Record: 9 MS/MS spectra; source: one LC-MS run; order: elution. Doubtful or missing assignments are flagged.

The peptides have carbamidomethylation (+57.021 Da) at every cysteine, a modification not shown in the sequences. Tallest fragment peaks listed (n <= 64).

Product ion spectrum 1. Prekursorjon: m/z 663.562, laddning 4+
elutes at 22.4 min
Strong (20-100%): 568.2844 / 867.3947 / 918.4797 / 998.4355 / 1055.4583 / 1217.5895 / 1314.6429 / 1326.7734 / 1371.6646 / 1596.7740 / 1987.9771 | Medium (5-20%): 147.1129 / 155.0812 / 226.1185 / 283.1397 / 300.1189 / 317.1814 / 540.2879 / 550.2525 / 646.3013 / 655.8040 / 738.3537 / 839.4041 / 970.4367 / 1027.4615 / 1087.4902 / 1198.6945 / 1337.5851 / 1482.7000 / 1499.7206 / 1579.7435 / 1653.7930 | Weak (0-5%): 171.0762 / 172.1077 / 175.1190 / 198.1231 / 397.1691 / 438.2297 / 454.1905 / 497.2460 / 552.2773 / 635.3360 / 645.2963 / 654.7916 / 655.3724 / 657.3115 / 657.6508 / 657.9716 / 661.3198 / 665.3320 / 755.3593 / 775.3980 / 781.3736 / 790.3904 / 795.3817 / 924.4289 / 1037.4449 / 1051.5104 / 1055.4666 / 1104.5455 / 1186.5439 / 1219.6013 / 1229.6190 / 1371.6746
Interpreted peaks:
- 147.1129: y1
- 155.0812: GP internal
- 171.0762: GP[Oxidation] internal
- 198.1231: PQ-CO internal
- 226.1185: PQ internal
- 283.1397: GPQ internal
- 300.1189: P[Oxidation]GE internal
- 317.1814: y3
- 397.1691: PP[Oxidation]GE internal
- 497.2460: b5
- 540.2879: a6
- 568.2844: b6
- 738.3537: b8
- 839.4041: a9
- 867.3947: b9
- 918.4797: y9
- 970.4367: a10
- 998.4355: b10
- 1027.4615: a11
- 1037.4449: b11-H2O
- 1055.4583: b11
- 1104.5455: y11
- 1217.5895: y12
- 1314.6429: y13
- 1337.5851: b14
- 1371.6646: y14
- 1482.7000: y15-NH3
- 1499.7206: y15
- 1579.7435: y16-NH3
- 1596.7740: y16
- 1653.7930: y17
Matches:
* RGP[Oxidation]P[Oxidation]GAP[Oxidation]GEMGPQGPP[Oxidation]GEP[Oxidation]GFRGAP[Oxidation]GK (0.70)

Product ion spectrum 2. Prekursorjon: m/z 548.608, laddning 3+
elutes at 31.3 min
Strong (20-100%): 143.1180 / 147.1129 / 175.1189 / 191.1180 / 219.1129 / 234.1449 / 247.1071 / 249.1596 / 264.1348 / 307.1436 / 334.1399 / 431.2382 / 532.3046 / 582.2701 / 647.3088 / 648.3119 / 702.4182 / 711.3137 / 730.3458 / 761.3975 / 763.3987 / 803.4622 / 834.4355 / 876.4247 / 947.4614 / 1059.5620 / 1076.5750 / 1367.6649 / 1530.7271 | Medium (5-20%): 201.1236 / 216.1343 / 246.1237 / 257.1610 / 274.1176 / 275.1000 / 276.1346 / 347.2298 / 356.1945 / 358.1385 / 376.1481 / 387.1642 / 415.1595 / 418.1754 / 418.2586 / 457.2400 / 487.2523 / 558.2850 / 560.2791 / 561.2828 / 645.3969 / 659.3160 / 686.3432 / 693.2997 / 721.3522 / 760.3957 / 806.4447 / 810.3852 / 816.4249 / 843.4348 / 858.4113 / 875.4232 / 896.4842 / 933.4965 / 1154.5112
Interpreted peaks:
- 147.1129: y1
- 249.1596: a2
- 307.1436: y2
- 418.1754: y3-NH3
- 582.2701: y4
- 693.2997: y5-H2O
- 711.3137: y5
- 763.3987: b7
- 806.4447: a8
- 810.3852: y6
- 816.4249: b8-H2O
- 834.4355: b8
- 933.4965: b9
- 1154.5112: y10
- 1367.6649: y12
- 1530.7271: y13
Matches:
* LYAK[Methyl]TGDAVEFQCK (0.85)
Theoretical neutral mass: 1642.8025 Da; Share of listed intensity explained: 26%; Protein match: Complement factor H-related protein 5 (CFHR5, Q9BXR6)

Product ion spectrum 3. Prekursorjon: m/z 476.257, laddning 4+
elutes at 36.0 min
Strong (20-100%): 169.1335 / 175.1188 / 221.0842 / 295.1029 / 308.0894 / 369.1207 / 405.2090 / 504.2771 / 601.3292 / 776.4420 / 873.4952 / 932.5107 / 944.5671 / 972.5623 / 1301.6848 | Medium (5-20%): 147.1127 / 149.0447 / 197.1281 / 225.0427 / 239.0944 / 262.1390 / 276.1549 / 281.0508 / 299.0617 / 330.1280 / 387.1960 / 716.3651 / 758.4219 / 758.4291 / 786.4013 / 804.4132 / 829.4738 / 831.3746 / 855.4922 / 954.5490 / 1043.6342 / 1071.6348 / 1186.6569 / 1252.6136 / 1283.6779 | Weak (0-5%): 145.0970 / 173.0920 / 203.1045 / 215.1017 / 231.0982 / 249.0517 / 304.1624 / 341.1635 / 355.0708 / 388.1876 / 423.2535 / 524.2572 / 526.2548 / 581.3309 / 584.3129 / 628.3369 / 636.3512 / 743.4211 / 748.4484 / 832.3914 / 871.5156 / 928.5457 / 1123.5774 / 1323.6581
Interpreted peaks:
- 169.1335: PV-CO internal
- 175.1188: y1
- 197.1281: PV internal
- 203.1045: TE-CO internal
- 215.1017: VD internal
- 231.0982: TE internal
- 304.1624: y2
- 330.1280: VDD internal
- 387.1960: y3-H2O
- 405.2090: y3
- 504.2771: y4
- 601.3292: y5
- 748.4484: a7
- 758.4291: b7-H2O
- 776.4420: b7
- 873.4952: b8
- 944.5671: a9
- 954.5490: b9-H2O
- 972.5623: b9
- 1043.6342: a10
- 1071.6348: b10
- 1186.6569: b11
- 1283.6779: b12-H2O
- 1301.6848: b12
Matches:
* TK[Methyl]GR[Methyl]GFTPVVDDPVTER (0.80)

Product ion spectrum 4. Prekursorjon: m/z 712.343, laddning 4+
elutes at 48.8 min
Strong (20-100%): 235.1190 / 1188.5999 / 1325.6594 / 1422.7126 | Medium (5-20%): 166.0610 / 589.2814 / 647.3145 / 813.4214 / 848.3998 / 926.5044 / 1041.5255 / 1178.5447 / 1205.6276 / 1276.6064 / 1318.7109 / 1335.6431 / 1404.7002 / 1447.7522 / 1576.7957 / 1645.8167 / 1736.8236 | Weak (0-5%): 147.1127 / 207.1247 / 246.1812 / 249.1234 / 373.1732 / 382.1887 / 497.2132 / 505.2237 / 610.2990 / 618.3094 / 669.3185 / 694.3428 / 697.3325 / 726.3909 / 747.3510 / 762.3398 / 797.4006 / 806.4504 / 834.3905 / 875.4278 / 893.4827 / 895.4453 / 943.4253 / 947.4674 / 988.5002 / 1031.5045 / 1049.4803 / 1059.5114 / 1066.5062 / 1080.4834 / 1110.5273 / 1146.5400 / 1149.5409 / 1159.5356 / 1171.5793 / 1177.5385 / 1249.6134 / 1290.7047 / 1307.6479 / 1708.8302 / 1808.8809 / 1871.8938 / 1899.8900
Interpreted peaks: nothing assigned
Matches: no peptide assigned

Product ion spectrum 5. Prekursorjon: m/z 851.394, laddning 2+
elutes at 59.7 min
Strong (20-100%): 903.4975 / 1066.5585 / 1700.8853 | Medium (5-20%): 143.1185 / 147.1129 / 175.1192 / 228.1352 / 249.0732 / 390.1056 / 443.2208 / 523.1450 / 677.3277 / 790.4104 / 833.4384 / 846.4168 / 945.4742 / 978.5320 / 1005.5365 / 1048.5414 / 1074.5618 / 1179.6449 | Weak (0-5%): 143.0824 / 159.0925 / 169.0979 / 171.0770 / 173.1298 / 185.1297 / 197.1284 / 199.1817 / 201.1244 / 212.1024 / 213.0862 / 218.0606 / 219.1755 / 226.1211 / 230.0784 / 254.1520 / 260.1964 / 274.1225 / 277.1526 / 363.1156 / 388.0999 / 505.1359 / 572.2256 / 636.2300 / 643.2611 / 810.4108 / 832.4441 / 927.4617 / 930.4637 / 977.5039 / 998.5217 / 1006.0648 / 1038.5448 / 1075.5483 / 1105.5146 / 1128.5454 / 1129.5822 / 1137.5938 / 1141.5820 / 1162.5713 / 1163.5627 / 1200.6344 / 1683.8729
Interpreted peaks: nothing assigned
Matches: unidentified

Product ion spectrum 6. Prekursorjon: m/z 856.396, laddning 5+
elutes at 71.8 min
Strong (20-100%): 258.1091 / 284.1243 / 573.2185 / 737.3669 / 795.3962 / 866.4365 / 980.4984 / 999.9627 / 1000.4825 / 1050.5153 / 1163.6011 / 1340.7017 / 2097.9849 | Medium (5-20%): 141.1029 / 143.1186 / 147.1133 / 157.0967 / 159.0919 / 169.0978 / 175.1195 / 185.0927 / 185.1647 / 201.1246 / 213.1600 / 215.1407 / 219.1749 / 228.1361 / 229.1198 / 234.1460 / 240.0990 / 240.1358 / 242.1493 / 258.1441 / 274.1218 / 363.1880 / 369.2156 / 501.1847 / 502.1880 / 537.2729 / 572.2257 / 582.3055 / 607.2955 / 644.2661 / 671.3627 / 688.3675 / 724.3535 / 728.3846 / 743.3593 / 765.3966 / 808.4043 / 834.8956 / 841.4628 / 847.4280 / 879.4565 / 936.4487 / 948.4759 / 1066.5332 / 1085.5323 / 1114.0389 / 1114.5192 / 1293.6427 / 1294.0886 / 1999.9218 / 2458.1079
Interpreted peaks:
- 147.1133: y1
- 234.1460: y2
- 363.1880: y3
- 582.3055: y11 2+
- 724.3535: y6
- 795.3962: y7
- 866.4365: y8
- 1066.5332: y10
- 1163.6011: y11
Matches:
* ECCEKPLLEKSHCIAEVENDEM[Oxidation]PADLPSLAADFVESK isolated at M+1 (0.30)
* ECCEKP[Oxidation]LLEKSHCIAEVENDEMPADLPSLAADFVESK isolated at M+1 (0.15)
* ECCEKPLLEKSHCIAEVENDEMP[Oxidation]ADLPSLAADFVESK isolated at M+1 (0.15)
Positional isomers that this scan does not fully resolve.

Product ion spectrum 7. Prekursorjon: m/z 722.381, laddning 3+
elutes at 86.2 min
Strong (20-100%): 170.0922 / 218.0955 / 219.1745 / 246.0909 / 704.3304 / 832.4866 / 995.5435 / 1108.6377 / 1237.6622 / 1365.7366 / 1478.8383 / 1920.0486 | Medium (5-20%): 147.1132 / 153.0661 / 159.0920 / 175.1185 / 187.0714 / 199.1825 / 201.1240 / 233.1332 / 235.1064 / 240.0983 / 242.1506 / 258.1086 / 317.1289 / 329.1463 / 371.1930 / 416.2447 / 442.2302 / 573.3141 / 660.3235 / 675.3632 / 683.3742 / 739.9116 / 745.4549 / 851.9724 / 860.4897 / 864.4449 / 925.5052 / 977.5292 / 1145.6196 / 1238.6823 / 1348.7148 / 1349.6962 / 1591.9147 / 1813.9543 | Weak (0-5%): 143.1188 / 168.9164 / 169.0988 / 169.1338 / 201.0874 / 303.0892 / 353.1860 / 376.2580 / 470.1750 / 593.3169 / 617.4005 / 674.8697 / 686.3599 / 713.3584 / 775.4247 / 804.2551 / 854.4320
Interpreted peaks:
- 147.1132: y1
- 201.0874: AE internal
- 218.0955: a2
- 240.0983: EQ-H2O internal
- 242.1506: QI internal
- 246.0909: b2
- 258.1086: EQ internal
- 317.1289: b3
- 329.1463: AEQ internal
- 371.1930: EQI internal
- 376.2580: y3
- 442.2302: AEQI internal
- 617.4005: y5
- 674.8697: y11-NH3 2+
- 683.3742: y11 2+
- 739.9116: y12 2+
- 745.4549: y6
- 832.4866: y7
- 851.9724: y14-NH3 2+
- 860.4897: y14 2+
- 977.5292: y8-H2O
- 995.5435: y8
- 1108.6377: y9
- 1237.6622: y10
- 1348.7148: y11-NH3
- 1365.7366: y11
- 1478.8383: y12
- 1591.9147: y13
- 1920.0486: y16
Matches:
* NMAEQIIQEIYSQIQSK[Methyl]K (0.85)
Theoretical neutral mass: 2164.1198 Da; Share of listed intensity explained: 56%; Protein match: Transketolase (TKT, P29401)

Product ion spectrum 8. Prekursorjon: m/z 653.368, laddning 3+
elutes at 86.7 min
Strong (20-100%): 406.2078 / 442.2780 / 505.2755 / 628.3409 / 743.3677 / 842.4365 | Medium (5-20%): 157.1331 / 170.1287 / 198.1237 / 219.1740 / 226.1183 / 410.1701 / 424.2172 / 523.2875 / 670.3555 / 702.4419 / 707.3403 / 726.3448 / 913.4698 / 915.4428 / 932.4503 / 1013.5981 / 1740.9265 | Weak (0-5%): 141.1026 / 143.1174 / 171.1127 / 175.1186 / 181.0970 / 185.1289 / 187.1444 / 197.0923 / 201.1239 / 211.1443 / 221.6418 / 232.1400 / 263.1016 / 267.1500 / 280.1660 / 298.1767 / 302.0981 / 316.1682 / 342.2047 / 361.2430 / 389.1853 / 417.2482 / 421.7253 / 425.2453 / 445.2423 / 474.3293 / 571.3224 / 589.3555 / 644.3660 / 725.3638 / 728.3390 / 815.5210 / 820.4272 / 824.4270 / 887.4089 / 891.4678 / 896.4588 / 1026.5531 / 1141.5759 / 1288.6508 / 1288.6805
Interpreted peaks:
- 157.1331: a2
- 185.1289: b2
- 316.1682: b3
- 361.2430: y3
- 421.7253: b8 2+
- 474.3293: y4
- 571.3224: b5
- 589.3555: y5
- 628.3409: b6
- 702.4419: y6
- 815.5210: y7
- 824.4270: b8-H2O
- 842.4365: b8
Matches:
* AIMVK[Formyl]GVDEATIIDILTK (0.75)

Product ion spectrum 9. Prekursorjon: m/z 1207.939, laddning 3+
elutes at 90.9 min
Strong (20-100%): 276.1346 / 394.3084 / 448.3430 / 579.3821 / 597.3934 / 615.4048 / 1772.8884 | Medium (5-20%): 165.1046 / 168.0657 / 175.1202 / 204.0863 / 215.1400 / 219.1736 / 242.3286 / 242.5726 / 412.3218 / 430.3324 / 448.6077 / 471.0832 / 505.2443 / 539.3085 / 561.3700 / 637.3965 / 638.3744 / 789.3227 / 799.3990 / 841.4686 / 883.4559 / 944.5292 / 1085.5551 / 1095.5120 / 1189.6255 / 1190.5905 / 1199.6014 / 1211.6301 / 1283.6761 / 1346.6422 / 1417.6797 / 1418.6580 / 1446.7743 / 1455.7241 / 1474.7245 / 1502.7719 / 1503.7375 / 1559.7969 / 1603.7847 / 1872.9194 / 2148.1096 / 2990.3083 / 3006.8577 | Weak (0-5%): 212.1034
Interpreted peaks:
- 175.1202: y1
- 276.1346: b2
- 505.2443: b5
- 539.3085: y4
- 841.4686: b9-H2O
- 883.4559: y7
- 1211.6301: y10
- 1455.7241: y12
- 1474.7245: b15
- 1502.7719: y27 2+
- 1772.8884: y15
- 2148.1096: y18
Matches:
* FQSAAIGALQEASEAYLVGLFEDTNLCAIHAK[Formyl]R (0.35)

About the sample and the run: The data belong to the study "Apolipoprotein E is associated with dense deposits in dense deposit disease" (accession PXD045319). Derived from Homo sapiens. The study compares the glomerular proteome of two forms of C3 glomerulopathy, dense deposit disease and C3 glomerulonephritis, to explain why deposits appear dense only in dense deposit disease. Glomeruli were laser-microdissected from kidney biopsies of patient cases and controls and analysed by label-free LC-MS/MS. The protease here was trypsin.